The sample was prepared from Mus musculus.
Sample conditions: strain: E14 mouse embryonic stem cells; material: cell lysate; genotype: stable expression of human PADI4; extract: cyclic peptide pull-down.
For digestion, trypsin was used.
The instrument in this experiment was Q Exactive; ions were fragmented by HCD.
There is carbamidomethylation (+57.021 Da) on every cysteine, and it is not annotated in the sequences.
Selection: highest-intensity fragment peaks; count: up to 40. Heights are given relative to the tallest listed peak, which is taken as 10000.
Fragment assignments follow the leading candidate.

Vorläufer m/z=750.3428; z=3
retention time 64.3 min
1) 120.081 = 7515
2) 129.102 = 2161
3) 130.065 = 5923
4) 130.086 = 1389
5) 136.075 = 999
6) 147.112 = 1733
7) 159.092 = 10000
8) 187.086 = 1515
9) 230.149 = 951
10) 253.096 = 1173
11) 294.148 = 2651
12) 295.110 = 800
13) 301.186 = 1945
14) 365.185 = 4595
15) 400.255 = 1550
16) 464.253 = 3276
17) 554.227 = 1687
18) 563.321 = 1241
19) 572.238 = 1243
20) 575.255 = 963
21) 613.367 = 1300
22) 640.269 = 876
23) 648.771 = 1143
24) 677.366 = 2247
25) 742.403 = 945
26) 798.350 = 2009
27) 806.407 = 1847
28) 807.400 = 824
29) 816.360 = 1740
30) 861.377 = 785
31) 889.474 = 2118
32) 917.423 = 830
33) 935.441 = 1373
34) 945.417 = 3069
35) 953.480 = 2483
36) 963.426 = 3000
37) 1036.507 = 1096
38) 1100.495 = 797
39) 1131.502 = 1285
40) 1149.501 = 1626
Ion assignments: 147.112 [y1], 294.148 [y2], 365.185 [y3], 464.253 [y4], 563.321 [y5], 677.366 [y6], 806.407 [y7], 953.480 [y8], 1100.495 [y9], 572.238 [b5], 816.360 [b7], 963.426 [b8], 1149.501 [b9], 575.255 [b9^2], 648.771 [b10^2], 129.102 [y1-18], 130.086 [y1-17], 230.149 [y2-64], 301.186 [y3-64], 400.255 [y4-64], 613.367 [y6-64], 742.403 [y7-64], 889.474 [y8-64], 1036.507 [y9-64], 554.227 [b5-18], 798.350 [b7-18], 945.417 [b8-18], 1131.502 [b9-18], 640.269 [b10-17^2], 935.441 [a8], 295.110 [internal M(ox)F], 120.081 [imm(F)], 159.092 [imm(W)]
ID: EGDNRPFFWM(ox)FENVVAM(ox)K (99%)
Modifications: oxidation on M10 and oxidation on M17
Calculated mass: 2248.0081 Da
Cleavages seen: 12 of 17
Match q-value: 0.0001
Measured neutral mass: 2248.007 Da
Order taken from the database: E1-R5, P6-F7